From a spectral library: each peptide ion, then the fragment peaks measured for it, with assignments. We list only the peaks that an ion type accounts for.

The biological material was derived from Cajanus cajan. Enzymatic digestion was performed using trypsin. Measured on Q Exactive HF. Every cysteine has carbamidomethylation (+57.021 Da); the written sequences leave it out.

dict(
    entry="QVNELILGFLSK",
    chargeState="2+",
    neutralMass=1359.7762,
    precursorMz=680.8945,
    msms=[(130.086, 0.172, "y1-NH3"), (147.113, 0.191, "y1"), (200.139, 0.668, "a2"), (210.125, 0.121, "b2-H2O"), (226.082, 0.317, "internal NE-H2O"), (227.175, 0.152, "internal LI"), (228.134, 0.152, "b2"), (234.144, 0.615, "y2"), (244.093, 0.345, "internal NE"), (318.180, 0.097, "internal LGF"), (325.150, 0.336, "b3-NH3"), (347.228, 0.166, "y3"), (357.176, 0.204, "internal NEL"), (431.265, 0.122, "internal ILGF"), (453.206, 0.127, "b4-H2O"), (454.192, 0.593, "b4-NH3"), (470.259, 0.100, "internal NELI"), (551.318, 0.564, "y5"), (566.292, 0.103, "b5-H2O"), (664.403, 1.000, "y6"), (777.490, 0.586, "y7"), (849.485, 0.149, "b8-H2O"), (890.570, 0.444, "y8"), (1133.656, 0.429, "y10")]
)
Confidence in the match: secure

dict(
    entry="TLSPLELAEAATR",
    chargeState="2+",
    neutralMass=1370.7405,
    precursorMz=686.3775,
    msms=[(157.097, 0.073, "internal SP-CO"), (157.133, 0.203, "internal LA-CO"), (173.128, 0.399, "internal LS-CO"), (175.119, 0.209, "y1"), (183.150, 0.374, "internal PL-CO"), (185.092, 0.083, "internal SP"), (185.128, 0.077, "internal LA"), (187.144, 0.958, "a2"), (201.123, 0.070, "internal LS"), (211.144, 0.253, "internal PL"), (215.139, 0.407, "b2"), (243.133, 0.075, "internal LE"), (280.165, 0.175, "internal LSP-H2O"), (298.175, 0.084, "internal LSP"), (314.171, 0.083, "internal ELA"), (340.186, 0.199, "internal PLE"), (347.204, 0.063, "y3"), (418.241, 0.327, "y4"), (427.219, 0.097, "internal SPLE"), (453.271, 0.092, "internal PLEL"), (535.794, 0.158, "y10^2"), (547.282, 0.234, "y5"), (618.320, 0.737, "y6"), (731.404, 0.924, "y7"), (860.447, 1.000, "y8"), (973.531, 0.476, "y9"), (1070.583, 0.904, "y10"), (1157.616, 0.744, "y11")]
)
Confidence in the match: secure

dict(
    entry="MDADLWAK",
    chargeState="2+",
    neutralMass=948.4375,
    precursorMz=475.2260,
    msms=[(130.086, 0.359, "y1-NH3"), (147.113, 0.527, "y1"), (159.092, 0.791, "W immonium"), (200.139, 0.099, "y2-H2O"), (201.123, 0.121, "y2-NH3"), (218.150, 0.593, "y2"), (219.080, 0.311, "a2"), (247.075, 0.398, "b2"), (300.154, 0.164, "internal ADL"), (302.098, 1.000, "internal DAD"), (318.112, 0.065, "b3"), (371.209, 0.048, "internal LWA"), (404.229, 0.684, "y3"), (415.179, 0.352, "internal DADL"), (486.235, 0.222, "internal ADLW"), (517.313, 0.454, "y4"), (632.340, 0.245, "y5"), (703.377, 0.529, "y6"), (818.404, 0.771, "y7")]
)
Confidence in the match: secure

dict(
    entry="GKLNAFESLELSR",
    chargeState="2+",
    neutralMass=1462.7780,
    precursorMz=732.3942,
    msms=[(157.109, 0.014, "y1-H2O"), (158.092, 0.035, "y1-NH3"), (168.113, 0.016, "b2-H2O"), (169.097, 0.106, "b2-NH3"), (175.119, 0.181, "y1"), (186.087, 0.016, "internal NA"), (186.124, 0.486, "b2"), (215.140, 0.041, "internal LE-CO"), (228.134, 0.142, "internal LN"), (243.134, 0.015, "internal LE"), (262.150, 0.046, "y2"), (271.212, 0.040, "a3"), (281.197, 0.400, "b3-H2O"), (282.181, 0.040, "b3-NH3"), (299.171, 0.081, "internal LNA"), (299.208, 0.195, "b3"), (312.155, 0.014, "internal ESL-H2O"), (330.165, 0.038, "internal ESL"), (333.155, 0.019, "internal NAF"), (358.208, 0.040, "y3-NH3"), (375.235, 0.176, "y3"), (396.224, 0.076, "b4-NH3"), (413.250, 0.042, "b4"), (427.266, 0.013, "internal KLNA"), (467.260, 0.047, "b5-NH3"), (484.287, 0.051, "b5"), (504.277, 0.074, "y4"), (603.360, 0.015, "a6"), (617.361, 0.091, "y5"), (631.359, 0.015, "b6"), (703.887, 0.052, "y12^2"), (704.393, 0.458, "y6"), (723.882, 0.077, "p-NH3^2"), (815.427, 0.052, "y7-H2O"), (833.437, 0.504, "y7"), (962.492, 0.024, "y8-H2O"), (980.505, 0.947, "y8"), (1033.531, 0.021, "y9-H2O"), (1051.541, 0.700, "y9"), (1147.578, 0.052, "y10-H2O"), (1148.558, 0.159, "y10-NH3"), (1165.584, 1.000, "y10"), (1260.657, 0.017, "y11-H2O"), (1261.640, 0.064, "y11-NH3"), (1278.668, 0.650, "y11")]
)
Confidence in the match: secure

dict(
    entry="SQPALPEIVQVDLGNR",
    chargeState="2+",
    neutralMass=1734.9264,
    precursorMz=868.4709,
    msms=[(141.102, 0.087, "internal PA-CO"), (157.134, 0.019, "internal AL-CO"), (158.092, 0.024, "y1-NH3"), (169.097, 0.280, "internal PA"), (175.119, 0.312, "y1"), (185.128, 0.027, "internal AL"), (198.088, 0.017, "b2-H2O"), (199.071, 0.020, "b2-NH3"), (216.098, 0.178, "b2"), (227.102, 0.055, "internal PE"), (282.181, 0.137, "internal PAL"), (295.140, 0.017, "b3-H2O"), (340.187, 0.073, "internal LPE"), (366.178, 0.015, "b4-H2O"), (384.188, 0.059, "b4"), (439.253, 0.022, "internal PEIV"), (459.266, 0.155, "y4"), (497.273, 0.023, "b5"), (574.296, 0.029, "y5"), (620.336, 0.048, "y11^2"), (673.366, 0.020, "y6"), (801.421, 0.078, "y7"), (859.467, 0.125, "p-H2O^2"), (900.489, 0.110, "y8"), (1013.576, 0.104, "y9"), (1142.622, 0.029, "y10"), (1222.645, 0.019, "y11-NH3"), (1239.669, 1.000, "y11"), (1352.751, 0.083, "y12"), (1423.785, 0.020, "y13"), (1520.841, 0.138, "y14")]
)
Confidence in the match: secure

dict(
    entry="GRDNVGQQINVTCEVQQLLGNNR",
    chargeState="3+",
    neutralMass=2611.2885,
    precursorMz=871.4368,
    msms=[(133.043, 0.040, "C(cam) immonium"), (175.119, 0.139, "y1"), (186.087, 0.074, "internal GQ"), (186.124, 0.083, "internal NV-CO"), (201.123, 0.041, "internal VT"), (214.119, 0.066, "internal NV"), (214.155, 0.051, "internal QI-CO"), (228.134, 0.114, "internal IN"), (242.150, 0.043, "internal QI"), (257.124, 0.070, "internal QQ"), (262.086, 0.099, "internal TC"), (272.135, 0.067, "y2-NH3"), (289.161, 0.161, "y2"), (290.080, 0.099, "internal CE"), (297.156, 0.035, "internal NVT-H2O"), (314.146, 0.073, "internal GQQ"), (315.166, 0.042, "internal NVT"), (356.193, 0.038, "internal QIN"), (364.178, 0.053, "b7^2"), (386.178, 0.039, "y3-NH3"), (389.149, 0.059, "internal CEV"), (391.128, 0.122, "internal TCE"), (403.204, 0.119, "y3"), (419.693, 0.035, "b8-NH3^2"), (426.173, 0.040, "b4-NH3"), (428.207, 0.065, "b8^2"), (443.199, 0.154, "b4"), (460.226, 1.000, "y4"), (490.197, 0.082, "internal VTCE"), (514.273, 0.094, "a5"), (533.257, 0.065, "b10-NH3^2"), (541.771, 0.039, "b10^2"), (542.267, 0.232, "b5"), (556.283, 0.079, "y5-NH3"), (573.310, 0.686, "y5"), (591.305, 0.109, "b11^2"), (599.291, 0.124, "b6"), (633.317, 0.041, "b12-NH3^2"), (669.369, 0.040, "y6-NH3"), (686.394, 0.451, "y6"), (699.352, 0.055, "a7"), (721.846, 0.043, "b13^2"), (727.348, 0.289, "b7"), (786.368, 0.041, "b14^2"), (797.429, 0.118, "y7-NH3"), (814.453, 0.516, "y7"), (827.413, 0.097, "a8"), (835.902, 0.034, "b15^2"), (855.407, 0.464, "b8"), (925.486, 0.210, "y8-NH3"), (940.497, 0.212, "a9"), (942.511, 0.655, "y8"), (963.956, 0.041, "b17^2"), (968.491, 0.293, "b9"), (1041.581, 0.342, "y9"), (1054.538, 0.038, "a10"), (1065.507, 0.041, "b10-NH3"), (1082.535, 0.348, "b10"), (1152.614, 0.040, "y10-H2O"), (1153.606, 0.279, "y10-NH3"), (1170.623, 0.226, "y10"), (1181.603, 0.249, "b11"), (1254.655, 0.057, "a12"), (1264.638, 0.055, "b12-H2O"), (1282.650, 0.112, "b12"), (1313.624, 0.073, "y11-NH3"), (1330.655, 0.292, "y11"), (1414.684, 0.096, "y12-NH3"), (1431.701, 0.448, "y12"), (1442.683, 0.046, "b13"), (1530.763, 0.052, "y13"), (1543.727, 0.058, "a14"), (1571.722, 0.157, "b14"), (1627.792, 0.037, "y14-NH3"), (1642.787, 0.041, "a15"), (1644.810, 0.140, "y14"), (1670.796, 0.109, "b15")]
)
Confidence in the match: secure